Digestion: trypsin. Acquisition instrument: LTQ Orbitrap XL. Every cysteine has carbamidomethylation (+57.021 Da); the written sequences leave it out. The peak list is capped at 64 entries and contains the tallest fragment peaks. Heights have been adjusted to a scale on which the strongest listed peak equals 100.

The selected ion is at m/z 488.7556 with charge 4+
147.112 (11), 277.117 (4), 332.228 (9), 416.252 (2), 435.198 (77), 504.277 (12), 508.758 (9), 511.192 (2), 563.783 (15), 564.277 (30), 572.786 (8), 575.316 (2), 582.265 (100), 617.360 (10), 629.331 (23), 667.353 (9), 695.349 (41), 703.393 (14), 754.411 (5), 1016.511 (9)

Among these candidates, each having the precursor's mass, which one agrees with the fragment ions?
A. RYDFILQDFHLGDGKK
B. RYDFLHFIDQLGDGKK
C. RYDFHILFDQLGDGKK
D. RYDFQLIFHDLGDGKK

RYDFILQDFHLGDGKK, listed as A. Counting the matched b and y ions gives 12 for A, 8 for B, 6 for C and 8 for D.

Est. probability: 0.99
Peak identities:
  147.112 y1
  332.228 y3
  435.198 b3
  504.277 y5
  508.758 y9++
  563.783 y10-H2O++
  564.277 y10-NH3++
  572.786 y10++
  582.265 b4
  617.360 y6
  629.331 y11++
  667.353 a5
  695.349 b5
  754.411 y7
  1016.511 y9